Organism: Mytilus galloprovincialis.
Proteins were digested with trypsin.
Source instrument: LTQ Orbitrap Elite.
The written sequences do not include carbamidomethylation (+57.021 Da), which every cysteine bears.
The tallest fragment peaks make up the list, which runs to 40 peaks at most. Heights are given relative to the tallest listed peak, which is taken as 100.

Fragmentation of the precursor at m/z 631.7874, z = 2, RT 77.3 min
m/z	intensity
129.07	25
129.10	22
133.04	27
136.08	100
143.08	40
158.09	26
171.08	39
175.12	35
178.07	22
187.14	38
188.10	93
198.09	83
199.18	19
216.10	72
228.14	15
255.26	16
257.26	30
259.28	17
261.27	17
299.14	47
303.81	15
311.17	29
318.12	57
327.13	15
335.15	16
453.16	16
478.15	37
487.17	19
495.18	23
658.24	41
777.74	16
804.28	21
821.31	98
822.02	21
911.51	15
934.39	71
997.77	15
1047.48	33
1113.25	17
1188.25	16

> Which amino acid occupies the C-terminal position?
R, arginine.

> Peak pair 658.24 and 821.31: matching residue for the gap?
Observed difference: 163.07. Matching residue: tyrosine (Y). Residue mass: 163.06.

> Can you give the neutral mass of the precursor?
1261.560 Da, i.e. (m/z − 1.00728) × 2.

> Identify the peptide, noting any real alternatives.
1. NTLIYYCCR | 98%

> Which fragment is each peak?
- 133.04: imm. C(cam)
- 136.08: imm. Y
- 158.09: y1-NH3+
- 175.12: y1+
- 188.10: a2+
- 198.09: b2-H2O+
- 216.10: b2+
- 299.14: int(YY-CO)
- 311.17: b3-H2O+
- 318.12: y2-NH3+
- 327.13: int(YY)
- 335.15: y2+
- 478.15: y3-NH3+
- 487.17: int(YYC)
- 495.18: y3+
- 658.24: y4+
- 804.28: y5-NH3+
- 821.31: y5+
- 934.39: y6+
- 1047.48: y7+

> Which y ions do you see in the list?
y1, y2, y3, y4, y5, y6 and y7.

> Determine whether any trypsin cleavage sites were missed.
None.

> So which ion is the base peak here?
m/z: 136.08 | Ion: imm. Y | Description: the immonium ion of tyrosine

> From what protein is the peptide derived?
Apextrin-like protein (apelB, G0YL86), residues 134 to 142; the same sequence is also encoded elsewhere (other genes: 1).